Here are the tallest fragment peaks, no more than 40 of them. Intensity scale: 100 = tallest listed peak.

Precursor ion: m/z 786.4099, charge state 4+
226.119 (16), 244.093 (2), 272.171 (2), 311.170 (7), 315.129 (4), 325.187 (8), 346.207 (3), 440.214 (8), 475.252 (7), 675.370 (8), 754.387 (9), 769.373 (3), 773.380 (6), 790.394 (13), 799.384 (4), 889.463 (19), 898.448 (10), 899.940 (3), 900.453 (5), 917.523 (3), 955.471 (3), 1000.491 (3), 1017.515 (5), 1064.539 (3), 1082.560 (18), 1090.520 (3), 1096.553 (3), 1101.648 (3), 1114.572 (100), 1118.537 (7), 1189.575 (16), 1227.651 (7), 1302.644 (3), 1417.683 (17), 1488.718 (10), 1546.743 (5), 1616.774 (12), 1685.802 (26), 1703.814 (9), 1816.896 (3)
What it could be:
1. VPGHDHAAIGYALDAGASIVIPQVDTVEQAK: secure, 99%
Molecular formula: C139H220N38O45
Calculated monoisotopic mass: 3141.6095 Da
Error: +0.3 ppm
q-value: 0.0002
Taxon: Verticillium dahliae
Measured neutral mass: 3141.610 Da
Identified fragments:
- y10+, 1114.572
- b18-H2O+, 1685.802
- y8+, 889.463
- b14+, 1417.683
- b12+, 1189.575
- int PQ, 226.119
- y7+, 790.394
- b17+, 1616.774
- b15+, 1488.718
- b9+, 898.448
- b18+, 1703.814
- int PQV, 325.187
- int PQVD, 440.214
- y6+, 675.370
- b11+, 1118.537
- y11+, 1227.651
- y4+, 475.252
- b16++, 773.380
- y9+, 1017.515
- int DAGA, 315.129
- y9-NH3+, 1000.491
- y10-H2O+, 1096.553
- b19+, 1816.896
- b19-H2O++, 899.940
- y3+, 346.207
- b10+, 955.471
- b13+, 1302.644
- int DAG, 244.093

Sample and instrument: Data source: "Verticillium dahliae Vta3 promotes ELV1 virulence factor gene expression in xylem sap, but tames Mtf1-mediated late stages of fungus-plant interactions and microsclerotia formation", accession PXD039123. This one is from Verticillium dahliae JR2. Recorded for this sample: strain: JR2; material: mycelium; medium: potato dextrose medium; time: 5 days growth; extract: GFP-Trap pull-down eluate. The peptides come from proteins digested with trypsin. Mass spectrometer: Q Exactive HF. Multiply charged fragments may be listed at their singly charged m/z, since the data were charge-deconvoluted.